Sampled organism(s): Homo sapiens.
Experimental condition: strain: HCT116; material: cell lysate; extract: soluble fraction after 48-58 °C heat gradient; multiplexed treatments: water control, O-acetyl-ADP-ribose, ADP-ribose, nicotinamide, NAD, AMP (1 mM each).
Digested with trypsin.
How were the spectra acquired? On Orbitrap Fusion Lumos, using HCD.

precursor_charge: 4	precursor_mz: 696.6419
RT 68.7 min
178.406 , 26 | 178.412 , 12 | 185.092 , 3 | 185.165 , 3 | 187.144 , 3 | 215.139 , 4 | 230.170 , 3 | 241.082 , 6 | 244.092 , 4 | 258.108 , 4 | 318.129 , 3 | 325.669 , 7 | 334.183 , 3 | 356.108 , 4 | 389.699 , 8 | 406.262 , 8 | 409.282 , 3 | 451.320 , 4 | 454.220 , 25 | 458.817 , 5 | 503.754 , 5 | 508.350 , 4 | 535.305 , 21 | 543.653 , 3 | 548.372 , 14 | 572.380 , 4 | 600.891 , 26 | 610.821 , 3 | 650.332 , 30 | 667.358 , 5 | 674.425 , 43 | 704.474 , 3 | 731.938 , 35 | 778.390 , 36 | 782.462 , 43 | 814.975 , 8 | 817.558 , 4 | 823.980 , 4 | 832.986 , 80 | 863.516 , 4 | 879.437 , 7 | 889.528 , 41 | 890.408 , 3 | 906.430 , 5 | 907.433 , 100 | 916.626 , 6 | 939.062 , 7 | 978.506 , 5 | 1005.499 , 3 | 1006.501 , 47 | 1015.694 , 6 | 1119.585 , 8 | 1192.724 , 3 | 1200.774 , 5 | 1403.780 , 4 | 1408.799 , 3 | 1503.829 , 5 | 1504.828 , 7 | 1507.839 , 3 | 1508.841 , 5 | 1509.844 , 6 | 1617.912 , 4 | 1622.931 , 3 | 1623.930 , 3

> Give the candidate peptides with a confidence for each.
[+304.2071]-TEDQEVITTDFGQVVLRPK[+304.2071]
Chance of being right: 99%

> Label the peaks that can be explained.
187.144  internal-IT-28
215.139  internal-IT
244.092  internal-DQ
258.108  internal-QE
318.129  internal-TTD
406.262  b(1)
409.282  y(4)^2
451.320  y(1)
458.817  y(5)^2
508.350  y(6)^2
535.305  b(2)
548.372  y(2)
572.380  y(7)^2
600.891  y(8)^2
650.332  b(3)
674.425  y(9)^2
704.474  y(3)
731.938  y(10)^2
778.390  b(4)
782.462  y(11)^2
817.558  y(4)
823.980  y(12)-18^2
832.986  y(12)^2
879.437  a(5)
889.528  y(13)^2
890.408  b(5)-17
907.433  b(5)
916.626  y(5)
939.062  y(14)^2
978.506  a(6)
1006.501  b(6)
1015.694  y(6)
1119.585  b(7)
1200.774  y(8)

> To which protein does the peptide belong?
Sickle tail protein homolog (KIAA1217, Q5T5P2), residues 1335 to 1353.

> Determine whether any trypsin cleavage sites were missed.
No missed cleavages.